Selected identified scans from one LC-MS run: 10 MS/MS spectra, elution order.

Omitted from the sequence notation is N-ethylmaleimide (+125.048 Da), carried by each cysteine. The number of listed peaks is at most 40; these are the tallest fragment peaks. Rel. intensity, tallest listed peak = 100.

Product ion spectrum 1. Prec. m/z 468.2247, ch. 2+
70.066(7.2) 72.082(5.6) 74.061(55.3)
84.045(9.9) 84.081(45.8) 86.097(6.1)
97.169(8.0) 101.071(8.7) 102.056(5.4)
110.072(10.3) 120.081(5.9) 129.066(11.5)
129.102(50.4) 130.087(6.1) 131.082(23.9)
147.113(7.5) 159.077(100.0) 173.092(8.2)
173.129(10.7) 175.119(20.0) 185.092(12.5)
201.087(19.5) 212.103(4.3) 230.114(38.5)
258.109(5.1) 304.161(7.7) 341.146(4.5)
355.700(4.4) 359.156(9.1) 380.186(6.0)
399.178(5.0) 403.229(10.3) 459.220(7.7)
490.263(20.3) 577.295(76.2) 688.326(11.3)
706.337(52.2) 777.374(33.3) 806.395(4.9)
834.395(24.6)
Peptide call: TGAESSVER (prob. 99%)
Molecular formula: C36H62N12O17
Residues whose order the peaks leave open: none
Peak annotations: 159.077 is b(2)+ | 577.295 is y(5)+ | 74.061 is a(1)+ | 706.337 is y(6)+ | 230.114 is b(3)+ | 777.374 is y(7)+ | 834.395 is y(8)+ | 131.082 is a(2)+ | 490.263 is y(4)+ | 175.119 is y(1)+ | 201.087 is internal AE | 129.066 is internal GA | 688.326 is y(6)-H2O+ | 403.229 is y(3)+ | 84.045 is imm E-H2O | 359.156 is b(4)+ | 101.071 is internal GA-CO | 173.092 is internal AE-CO | 304.161 is y(2)+ | 459.220 is parent-H2O++ | 380.186 is y(7)-H2O++ | 72.082 is imm V | 102.056 is imm E | 258.109 is internal GAE | 341.146 is b(4)-H2O+ | 212.103 is b(3)-H2O+

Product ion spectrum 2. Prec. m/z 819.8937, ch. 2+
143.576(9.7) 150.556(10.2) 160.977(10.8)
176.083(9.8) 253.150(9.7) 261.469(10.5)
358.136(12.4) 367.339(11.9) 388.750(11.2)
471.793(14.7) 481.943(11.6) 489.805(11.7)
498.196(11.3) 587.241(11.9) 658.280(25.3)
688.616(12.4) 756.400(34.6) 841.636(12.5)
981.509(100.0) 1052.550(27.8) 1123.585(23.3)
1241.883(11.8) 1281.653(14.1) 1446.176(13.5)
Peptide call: GGQDSAAAPQPQQQQK (prob. 90%)
Molecular formula: C66H107N23O26
Residues whose order the peaks leave open: G1-D4, S5-A6, P9-Q10, P11-K16
Peak annotations: 981.509 is y(8)+ | 756.400 is y(6)+ | 1052.550 is y(9)+ | 658.280 is b(8)+ | 1123.585 is y(10)+ | 1281.653 is y(12)+ | 358.136 is b(4)+ | 587.241 is b(7)+ | 498.196 is b(6)-H2O+

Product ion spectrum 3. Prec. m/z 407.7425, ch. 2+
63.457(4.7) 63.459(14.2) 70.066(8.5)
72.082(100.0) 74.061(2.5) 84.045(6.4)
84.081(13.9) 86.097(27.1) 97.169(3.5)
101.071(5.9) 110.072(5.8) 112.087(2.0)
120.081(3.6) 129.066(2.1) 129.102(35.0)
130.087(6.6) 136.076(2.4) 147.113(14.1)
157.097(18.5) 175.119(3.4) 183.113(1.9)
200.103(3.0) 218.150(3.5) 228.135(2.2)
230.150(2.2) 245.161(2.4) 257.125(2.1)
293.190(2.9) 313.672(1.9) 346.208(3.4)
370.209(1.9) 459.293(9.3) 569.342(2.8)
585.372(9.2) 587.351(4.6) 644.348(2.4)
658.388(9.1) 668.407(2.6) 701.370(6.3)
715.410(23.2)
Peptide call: VGAQLQAK (prob. 99%)
Molecular formula: C35H63N11O11
Residues whose order the peaks leave open: none
Peak annotations: 72.082 is imm V | 129.102 is a(2)+ | 86.097 is imm L/I | 715.410 is y(7)+ | 157.097 is b(2)+ | 147.113 is y(1)+ | 84.081 is imm K-NH3 | 459.293 is y(4)+ | 658.388 is y(6)+ | 130.087 is y(1)-NH3+ | 84.045 is imm Q-NH3 | 101.071 is imm Q | 587.351 is y(5)+ | 218.150 is y(2)+ | 346.208 is y(3)+ | 200.103 is internal AQ | 228.135 is b(3)+ | 230.150 is y(4)++ | 129.066 is internal GA | 257.125 is internal GAQ | 370.209 is internal QLQ

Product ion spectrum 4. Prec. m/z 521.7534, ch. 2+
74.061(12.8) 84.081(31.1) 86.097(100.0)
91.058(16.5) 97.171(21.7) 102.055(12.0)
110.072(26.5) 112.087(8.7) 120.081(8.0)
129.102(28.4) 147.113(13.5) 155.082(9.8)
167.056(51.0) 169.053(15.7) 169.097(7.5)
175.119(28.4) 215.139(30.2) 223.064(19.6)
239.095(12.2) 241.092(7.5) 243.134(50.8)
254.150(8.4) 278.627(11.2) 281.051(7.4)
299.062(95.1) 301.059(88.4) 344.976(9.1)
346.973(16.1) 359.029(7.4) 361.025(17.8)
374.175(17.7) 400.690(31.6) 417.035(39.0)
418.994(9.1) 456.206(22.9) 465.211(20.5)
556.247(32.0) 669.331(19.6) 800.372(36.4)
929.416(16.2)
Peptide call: IEMLHEDR (prob. 99%)
Molecular formula: C43H71N13O15S
Residues whose order the peaks leave open: H5-D7
Peak annotations: 86.097 is imm L/I | 243.134 is b(2)+ | 800.372 is y(6)+ | 556.247 is y(4)+ | 400.690 is y(6)++ | 215.139 is a(2)+ | 175.119 is y(1)+ | 110.072 is imm H | 456.206 is y(7)-H2O++ | 465.211 is y(7)++ | 669.331 is y(5)+ | 374.175 is b(3)+ | 929.416 is y(7)+ | 102.055 is imm E | 278.627 is y(4)++ | 112.087 is imm R-NH3

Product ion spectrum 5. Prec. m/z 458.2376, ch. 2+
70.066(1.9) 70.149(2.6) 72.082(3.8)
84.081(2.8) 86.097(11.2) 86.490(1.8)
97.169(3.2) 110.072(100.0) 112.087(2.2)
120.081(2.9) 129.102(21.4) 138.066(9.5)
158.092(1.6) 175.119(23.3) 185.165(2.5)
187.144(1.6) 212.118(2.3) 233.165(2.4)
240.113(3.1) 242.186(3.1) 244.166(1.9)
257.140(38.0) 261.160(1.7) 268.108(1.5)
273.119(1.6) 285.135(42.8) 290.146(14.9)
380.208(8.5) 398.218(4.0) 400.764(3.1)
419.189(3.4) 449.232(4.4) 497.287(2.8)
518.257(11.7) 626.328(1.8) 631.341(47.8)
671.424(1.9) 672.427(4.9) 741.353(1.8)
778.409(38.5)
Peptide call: HFLVEDR (prob. 99%)
Molecular formula: C41H62N12O12
Residues whose order the peaks leave open: none
Peak annotations: 110.072 is imm H | 631.341 is y(5)+ | 285.135 is b(2)+ | 778.409 is y(6)+ | 257.140 is a(2)+ | 175.119 is y(1)+ | 290.146 is y(2)+ | 518.257 is y(4)+ | 86.097 is imm L/I | 380.208 is b(3)-H2O+ | 449.232 is parent-H2O++ | 398.218 is b(3)+ | 72.082 is imm V | 419.189 is y(3)+ | 120.081 is imm F | 497.287 is b(4)+ | 233.165 is internal FL-CO | 112.087 is imm R-NH3 | 741.353 is b(6)+ | 626.328 is b(5)+ | 261.160 is internal FL | 273.119 is y(2)-NH3+ | 158.092 is y(1)-NH3+

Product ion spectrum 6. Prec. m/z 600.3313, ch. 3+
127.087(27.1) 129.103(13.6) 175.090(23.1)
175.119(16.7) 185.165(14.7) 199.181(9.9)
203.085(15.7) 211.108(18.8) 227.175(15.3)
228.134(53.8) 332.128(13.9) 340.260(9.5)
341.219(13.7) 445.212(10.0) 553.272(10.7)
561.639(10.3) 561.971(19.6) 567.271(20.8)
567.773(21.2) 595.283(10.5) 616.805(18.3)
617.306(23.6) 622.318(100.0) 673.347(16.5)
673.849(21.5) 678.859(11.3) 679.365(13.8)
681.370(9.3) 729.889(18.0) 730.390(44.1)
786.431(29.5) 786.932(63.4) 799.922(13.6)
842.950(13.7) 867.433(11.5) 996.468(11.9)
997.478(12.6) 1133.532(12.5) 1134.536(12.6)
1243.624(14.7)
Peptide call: VQILLVHEADKGSFSR (prob. 99%)
Molecular formula: C80H131N23O24
Residues whose order the peaks leave open: V1-Q2, A9-D10, G12-S15
Peak annotations: 228.134 is b(2)+ | 786.431 is y(14)++ | 617.306 is y(11)++ M+1 | 673.849 is y(12)++ M+1 | 567.773 is y(10)++ M+1 | 567.271 is y(10)++ | 211.108 is b(2)-NH3+ | 616.805 is y(11)++ | 729.889 is y(13)++ | 175.119 is y(1)+ | 673.347 is y(12)++ | 341.219 is b(3)+ | 997.478 is y(9)+ M+1 | 1134.536 is y(10)+ M+1 | 1133.532 is y(10)+ | 996.468 is y(9)+ | 867.433 is y(8)+ | 553.272 is y(5)+ | 340.260 is internal ILL | 681.370 is y(6)+

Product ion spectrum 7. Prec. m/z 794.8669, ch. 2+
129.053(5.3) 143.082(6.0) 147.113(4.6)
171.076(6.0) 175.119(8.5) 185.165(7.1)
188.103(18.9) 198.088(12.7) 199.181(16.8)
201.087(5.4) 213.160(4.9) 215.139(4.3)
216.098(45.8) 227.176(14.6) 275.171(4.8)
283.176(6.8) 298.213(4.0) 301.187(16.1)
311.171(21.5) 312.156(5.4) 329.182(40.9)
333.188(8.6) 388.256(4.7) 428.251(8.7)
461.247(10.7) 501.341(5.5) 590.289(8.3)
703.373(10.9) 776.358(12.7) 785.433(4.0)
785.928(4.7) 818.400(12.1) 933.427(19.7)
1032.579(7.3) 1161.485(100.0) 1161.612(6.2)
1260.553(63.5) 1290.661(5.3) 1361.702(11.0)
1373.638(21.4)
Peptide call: NTLVCDDLEQGTR (prob. 99%)
Molecular formula: C64H105N19O26S
Residues whose order the peaks leave open: N1-T2, G11-T12
Peak annotations: 1161.485 is y(9)+ | 1260.553 is y(10)+ | 216.098 is b(2)+ | 329.182 is b(3)+ | 311.171 is b(3)-H2O+ | 1373.638 is y(11)+ | 933.427 is y(8)+ | 188.103 is a(2)+ | 301.187 is a(3)+ | 198.088 is b(2)-H2O+ | 818.400 is y(7)+ | 703.373 is y(6)+ | 461.247 is y(4)+ | 428.251 is b(4)+ | 333.188 is y(3)+ | 175.119 is y(1)+ | 590.289 is y(5)+ | 185.165 is internal LV-CO | 312.156 is b(3)-NH3+ | 213.160 is internal LV | 215.139 is internal TL

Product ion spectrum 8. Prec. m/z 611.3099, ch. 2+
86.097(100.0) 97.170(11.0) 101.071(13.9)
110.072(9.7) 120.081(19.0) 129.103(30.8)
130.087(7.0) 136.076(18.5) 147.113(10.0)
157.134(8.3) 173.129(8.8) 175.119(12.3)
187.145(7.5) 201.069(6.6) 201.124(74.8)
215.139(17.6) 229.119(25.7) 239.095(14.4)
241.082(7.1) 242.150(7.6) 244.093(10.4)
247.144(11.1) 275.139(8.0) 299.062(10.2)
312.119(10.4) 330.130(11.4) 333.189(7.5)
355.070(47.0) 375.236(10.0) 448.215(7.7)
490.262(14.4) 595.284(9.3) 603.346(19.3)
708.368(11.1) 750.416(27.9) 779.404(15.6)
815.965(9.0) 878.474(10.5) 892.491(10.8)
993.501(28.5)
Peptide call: DIDQFLDISR (prob. 99%)
Molecular formula: C53H84N14O19
Residues whose order the peaks leave open: D1-I2, I8-S9
Peak annotations: 86.097 is imm L/I | 201.124 is a(2)+ | 993.501 is y(8)+ | 750.416 is y(6)+ | 229.119 is b(2)+ | 603.346 is y(5)+ | 120.081 is imm F | 490.262 is y(4)+ | 101.071 is imm Q | 175.119 is y(1)+ | 878.474 is y(7)+ | 244.093 is internal DQ | 375.236 is y(3)+

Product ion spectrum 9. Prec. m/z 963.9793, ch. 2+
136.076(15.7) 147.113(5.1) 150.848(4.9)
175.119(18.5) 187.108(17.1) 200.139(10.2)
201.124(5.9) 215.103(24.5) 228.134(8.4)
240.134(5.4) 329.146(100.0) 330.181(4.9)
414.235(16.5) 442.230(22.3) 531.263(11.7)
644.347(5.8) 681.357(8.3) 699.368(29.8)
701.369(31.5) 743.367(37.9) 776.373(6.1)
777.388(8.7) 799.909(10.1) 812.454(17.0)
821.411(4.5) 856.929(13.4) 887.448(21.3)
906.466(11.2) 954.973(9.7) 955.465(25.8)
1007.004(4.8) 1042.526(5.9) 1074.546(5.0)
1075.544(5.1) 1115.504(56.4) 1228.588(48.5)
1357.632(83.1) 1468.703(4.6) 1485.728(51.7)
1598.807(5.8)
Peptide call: DVNIKEICWGLNNQR (prob. 99%)
Molecular formula: C83H131N25O26S
Residues whose order the peaks leave open: N12-Q14
Peak annotations: 329.146 is b(3)+ | 1357.632 is y(10)+ | 1115.504 is y(8)+ | 1485.728 is y(11)+ | 1228.588 is y(9)+ | 743.367 is y(11)++ | 701.369 is y(6)+ | 699.368 is b(6)+ | 955.465 is parent-NH3++ | 215.103 is b(2)+ | 442.230 is b(4)+ | 887.448 is y(7)+ | 175.119 is y(1)+ | 187.108 is a(2)+ | 812.454 is b(7)+ | 414.235 is a(4)+ | 856.929 is y(13)++ | 531.263 is y(4)+ | 906.466 is y(14)++ | 200.139 is internal NI-CO | 799.909 is y(12)++ | 954.973 is parent-H2O++ | 228.134 is internal NI | 681.357 is b(6)-H2O+ | 644.347 is y(5)+ | 1598.807 is y(12)+ | 1468.703 is y(11)-NH3+

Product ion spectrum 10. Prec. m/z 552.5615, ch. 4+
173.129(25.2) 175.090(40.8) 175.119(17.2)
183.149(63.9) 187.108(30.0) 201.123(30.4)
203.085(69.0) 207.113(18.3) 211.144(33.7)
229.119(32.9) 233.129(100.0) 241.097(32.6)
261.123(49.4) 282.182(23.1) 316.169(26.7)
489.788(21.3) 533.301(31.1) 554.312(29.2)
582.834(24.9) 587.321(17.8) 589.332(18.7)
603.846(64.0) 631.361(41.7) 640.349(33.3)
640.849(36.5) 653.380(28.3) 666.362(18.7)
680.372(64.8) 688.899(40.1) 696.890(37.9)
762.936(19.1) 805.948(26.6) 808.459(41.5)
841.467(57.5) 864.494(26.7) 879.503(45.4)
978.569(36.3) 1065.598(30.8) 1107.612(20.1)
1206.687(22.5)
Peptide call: MALPIASFAVVEVAKPHLGEK (prob. 99%)
Molecular formula: C102H167N25O27S
Residues whose order the peaks leave open: M1-A2, P4-I5, S7-F8, A14-K15, P16-K21
Peak annotations: 203.085 is b(2)+ | 680.372 is y(6)+ | 603.846 is y(11)++ | 183.149 is internal LP-CO | 841.467 is y(16)++ | 879.503 is y(8)+ | 631.361 is y(18)+++ | 175.090 is a(2)+ | 688.899 is y(13)++ | 978.569 is y(9)+ | 211.144 is internal LP | 229.119 is internal VE | 201.123 is internal VE-CO | 554.312 is y(10)++ | 653.380 is y(12)++ | 316.169 is b(3)+ | 805.948 is y(15)++ | 282.182 is internal ALP | 1206.687 is y(11)+ | 489.788 is y(9)++ | 1107.612 is y(10)+ | 666.362 is b(7)-H2O+ | 587.321 is internal PIASFA

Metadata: Sample organism: Drosophila melanogaster. The study asks how the E3 ubiquitin ligase Hakai contributes to the m6A mRNA methyltransferase complex in Drosophila S2R+ cells. Proteome analyses compared Hakai-depleted cells with lacZ dsRNA control cells using SILAC forward and reverse label swaps, and label-free proteomes were acquired for control knockdowns. Sample conditions: strain: S2R+; material: cells; genotype: control knockdown (lacZ dsRNA). Proteolysis was carried out with trypsin. Acquisition details: instrument Q Exactive Plus, fragmentation HCD.